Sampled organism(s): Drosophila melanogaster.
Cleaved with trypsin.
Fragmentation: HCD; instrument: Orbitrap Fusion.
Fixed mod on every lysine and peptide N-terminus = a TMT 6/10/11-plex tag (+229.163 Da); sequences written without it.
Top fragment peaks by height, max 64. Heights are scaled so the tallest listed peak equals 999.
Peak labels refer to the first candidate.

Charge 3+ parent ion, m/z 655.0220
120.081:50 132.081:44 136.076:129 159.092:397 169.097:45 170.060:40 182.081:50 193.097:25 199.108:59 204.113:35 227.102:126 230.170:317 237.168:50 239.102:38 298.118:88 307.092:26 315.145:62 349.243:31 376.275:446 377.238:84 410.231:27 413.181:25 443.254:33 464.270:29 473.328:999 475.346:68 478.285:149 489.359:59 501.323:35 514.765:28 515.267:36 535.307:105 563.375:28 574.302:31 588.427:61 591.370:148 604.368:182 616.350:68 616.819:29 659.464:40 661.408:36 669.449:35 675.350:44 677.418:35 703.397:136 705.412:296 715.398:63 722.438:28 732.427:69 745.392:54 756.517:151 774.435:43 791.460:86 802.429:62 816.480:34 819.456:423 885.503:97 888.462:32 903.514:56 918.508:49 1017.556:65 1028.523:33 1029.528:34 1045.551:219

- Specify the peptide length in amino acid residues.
  12 residues.

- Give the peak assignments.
  376.28 = y1+ +K | 473.33 = y2+ +P | 237.17 = y2++ | 604.37 = y3+ +M | 732.43 = y4+ +Q | 918.51 = y5+ +W | 377.24 = b1+ +F | 478.29 = b2+ +T | 591.37 = b3+ +L | 705.41 = b4+ +N | 819.46 = b5+ +N | 1045.55 = b7+ +PE | 715.40 = y4-NH3+ | 1029.53 = y6-H2O+ | 515.27 = y6-H2O++ | 802.43 = b5-NH3+ | 1028.52 = b7-NH3+ | 349.24 = a1+ | 563.38 = a3+ | 677.42 = a4+ | 791.46 = a5+ | 1017.56 = a7+ | 199.11 = PE-CO internal | 227.10 = PE internal | 315.15 = WQ internal | 413.18 = PEW internal | 120.08 = F immonium | 159.09 = W immonium | 230.17 = tag ion

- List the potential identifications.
  #1 FTLNNPEWQMPK - 0.99

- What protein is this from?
  Autophagy-related protein 9 (Atg9, A0A0B4KF86), residues 617 to 628.

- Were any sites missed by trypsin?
  Zero.

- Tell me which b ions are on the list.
  b1, b2, b3, b4, b5 and b7.